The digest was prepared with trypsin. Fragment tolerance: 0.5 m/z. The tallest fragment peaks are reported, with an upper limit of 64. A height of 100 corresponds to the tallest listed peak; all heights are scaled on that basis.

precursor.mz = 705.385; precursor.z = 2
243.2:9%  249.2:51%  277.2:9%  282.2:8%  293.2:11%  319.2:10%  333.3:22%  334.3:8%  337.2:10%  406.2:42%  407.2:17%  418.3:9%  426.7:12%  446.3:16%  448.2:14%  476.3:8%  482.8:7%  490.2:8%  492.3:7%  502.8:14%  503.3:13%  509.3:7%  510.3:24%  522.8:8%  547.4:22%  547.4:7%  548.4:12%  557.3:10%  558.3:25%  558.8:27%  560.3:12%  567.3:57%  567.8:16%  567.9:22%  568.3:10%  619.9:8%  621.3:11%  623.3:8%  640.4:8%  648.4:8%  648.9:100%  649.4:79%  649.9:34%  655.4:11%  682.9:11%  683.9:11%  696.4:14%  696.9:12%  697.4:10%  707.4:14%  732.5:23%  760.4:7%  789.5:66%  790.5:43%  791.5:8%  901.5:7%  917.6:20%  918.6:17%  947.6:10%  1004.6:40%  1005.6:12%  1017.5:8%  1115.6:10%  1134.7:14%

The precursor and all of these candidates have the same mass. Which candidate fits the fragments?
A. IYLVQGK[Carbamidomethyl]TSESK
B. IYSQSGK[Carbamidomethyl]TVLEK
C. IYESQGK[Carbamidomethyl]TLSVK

Option C: IYESQGK[Carbamidomethyl]TLSVK.

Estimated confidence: high, 90%
Peak assignments: 249.2 (a2+); 277.2 (b2+); 333.3 (y3+); 406.2 (b3+); 446.3 (y4+); 482.8 (b8++); 502.8 (y9++); 547.4 (y5+); 567.3 (y10++); 621.3 (b5+); 648.9 (y11++); 696.4 (parent-H2O++); 732.5 (y6+); 789.5 (y7+); 790.5 (y7+ 13C); 917.6 (y8+); 1004.6 (y9+); 1005.6 (y9+ 13C); 1115.6 (y10-H2O+)